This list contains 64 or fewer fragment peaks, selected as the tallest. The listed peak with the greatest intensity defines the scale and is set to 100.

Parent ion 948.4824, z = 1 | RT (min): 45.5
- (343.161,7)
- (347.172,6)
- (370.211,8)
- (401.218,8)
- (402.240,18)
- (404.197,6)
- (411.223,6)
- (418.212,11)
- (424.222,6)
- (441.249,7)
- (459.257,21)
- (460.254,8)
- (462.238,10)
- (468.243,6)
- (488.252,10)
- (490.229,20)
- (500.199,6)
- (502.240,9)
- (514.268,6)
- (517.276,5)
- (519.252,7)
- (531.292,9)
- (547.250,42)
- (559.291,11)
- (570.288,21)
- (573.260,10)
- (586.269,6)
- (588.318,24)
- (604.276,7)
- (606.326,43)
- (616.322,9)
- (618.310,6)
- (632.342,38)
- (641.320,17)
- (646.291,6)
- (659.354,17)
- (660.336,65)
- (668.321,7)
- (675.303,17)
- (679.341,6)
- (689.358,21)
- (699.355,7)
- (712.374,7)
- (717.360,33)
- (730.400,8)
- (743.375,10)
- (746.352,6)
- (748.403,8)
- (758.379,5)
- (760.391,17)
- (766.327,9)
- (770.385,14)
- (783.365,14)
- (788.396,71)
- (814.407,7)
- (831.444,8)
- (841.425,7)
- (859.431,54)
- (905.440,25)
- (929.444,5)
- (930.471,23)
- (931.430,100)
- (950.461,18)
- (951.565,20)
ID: AEAAFGLGAAA
Match probability: 0.99
Other contenders: n/a
Modifications: none
Molecular formula: C42H65N11O14
Calculated monoisotopic mass: 947.4712 Da
Precursor error: +4.1 ppm
Explained intensity: 52%
Bonds covered: 8 of 10
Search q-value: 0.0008
Protein: Eukaryotic translation initiation factor 2-alpha kinase 3 (EIF2AK3, Q9NZJ5)
Measured neutral mass: 947.475 Da
Ion assignments: 343.161: b4, 347.172: AAFG internal, 402.240: y5, 459.257: y6, 460.254: y6 isotope, 462.238: a5, 490.229: b5, 519.252: a6, 547.250: b6, 606.326: y7, 632.342: a7, 660.336: b7, 689.358: a8, 699.355: b8-H2O, 717.360: b8, 748.403: y9, 760.391: a9, 770.385: b9-H2O, 788.396: b9, 831.444: a10, 841.425: b10-H2O, 859.431: b10, 930.471: parent-H2O

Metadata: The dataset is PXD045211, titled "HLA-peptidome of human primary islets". Material from Homo sapiens was analysed. No protease was added before measurement. The mass spectrometer was timsTOF SCP.